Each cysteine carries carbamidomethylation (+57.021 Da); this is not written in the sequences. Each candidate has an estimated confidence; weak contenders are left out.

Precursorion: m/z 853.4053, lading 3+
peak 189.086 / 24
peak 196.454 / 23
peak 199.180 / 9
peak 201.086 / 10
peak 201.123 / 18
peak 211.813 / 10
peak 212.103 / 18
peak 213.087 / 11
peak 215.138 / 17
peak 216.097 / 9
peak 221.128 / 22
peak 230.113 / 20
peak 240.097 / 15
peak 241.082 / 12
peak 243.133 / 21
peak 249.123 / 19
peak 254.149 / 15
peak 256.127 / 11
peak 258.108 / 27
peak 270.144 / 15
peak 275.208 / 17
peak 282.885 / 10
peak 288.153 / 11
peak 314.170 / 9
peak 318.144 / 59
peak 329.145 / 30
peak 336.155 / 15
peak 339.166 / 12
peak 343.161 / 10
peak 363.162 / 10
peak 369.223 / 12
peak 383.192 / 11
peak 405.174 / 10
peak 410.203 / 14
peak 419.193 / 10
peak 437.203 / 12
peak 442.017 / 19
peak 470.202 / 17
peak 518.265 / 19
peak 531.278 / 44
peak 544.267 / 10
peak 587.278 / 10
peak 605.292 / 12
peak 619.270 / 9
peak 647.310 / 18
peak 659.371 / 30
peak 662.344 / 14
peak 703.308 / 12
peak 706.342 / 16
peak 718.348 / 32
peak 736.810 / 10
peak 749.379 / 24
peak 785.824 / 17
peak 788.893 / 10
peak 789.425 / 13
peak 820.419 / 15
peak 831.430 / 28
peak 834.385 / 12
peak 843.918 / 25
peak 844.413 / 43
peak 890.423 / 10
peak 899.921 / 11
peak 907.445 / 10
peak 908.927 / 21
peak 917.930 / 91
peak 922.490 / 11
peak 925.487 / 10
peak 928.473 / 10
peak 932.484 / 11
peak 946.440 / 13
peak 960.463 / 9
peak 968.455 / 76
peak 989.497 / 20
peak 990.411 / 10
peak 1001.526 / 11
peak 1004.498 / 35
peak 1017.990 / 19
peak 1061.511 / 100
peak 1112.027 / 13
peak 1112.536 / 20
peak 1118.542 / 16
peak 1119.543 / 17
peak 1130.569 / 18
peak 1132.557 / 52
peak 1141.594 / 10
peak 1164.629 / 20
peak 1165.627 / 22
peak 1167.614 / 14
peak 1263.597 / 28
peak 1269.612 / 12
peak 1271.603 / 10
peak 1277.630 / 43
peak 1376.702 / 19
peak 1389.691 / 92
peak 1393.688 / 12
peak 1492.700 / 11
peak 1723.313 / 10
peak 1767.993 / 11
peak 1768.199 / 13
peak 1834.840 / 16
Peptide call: TSFTSVTPASSTQMAGPSASGSGADKK
Estimated probability: 99%
Other contenders: n/a
Formula: C105H172N30O42S; Theoretical neutral mass: 2557.1966 Da; Explained intensity: 39%; Bonds covered: 16 of 26; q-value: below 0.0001; Source protein: mRNA m(6)A methyltransferase (METTL3, A0A671UJ45); Residues: 189-215; Species: Sparus aurata; Neutral mass: 2557.194 Da; Residues whose order the peaks leave open: T1-S2, P8-S11, T12-Q13, G21-D25
Interpreted peaks: 275.208 = y2; 662.344 = y7; 749.379 = y8; 820.419 = y9; 907.445 = y10; 1004.498 = y11; 1061.511 = y12; 1132.557 = y13; 1263.597 = y14; 1492.700 = y16; 1834.840 = y20; 917.930 = y20²⁺; 968.455 = y21²⁺; 1017.990 = y22²⁺; 1112.027 = y24²⁺; 189.086 = b2; 336.155 = b3; 437.203 = b4; 890.423 = y10-NH3; 908.927 = y20-H2O²⁺; 318.144 = b3-H2O; 419.193 = b4-H2O; 605.292 = b6-H2O; 706.342 = b7-H2O; 216.097 = int. ASG; 256.127 = int. PAS; 270.144 = int. TPA; 288.153 = int. TSV; 343.161 = int. PASS; 1112.536 = y24²⁺ M+1

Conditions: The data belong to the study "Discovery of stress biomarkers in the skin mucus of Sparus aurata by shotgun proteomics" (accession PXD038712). Source species: Sparus aurata. Sample conditions: material: skin mucus; treatment: repeated net-handling. The digest was prepared with trypsin. The data come from Q Exactive.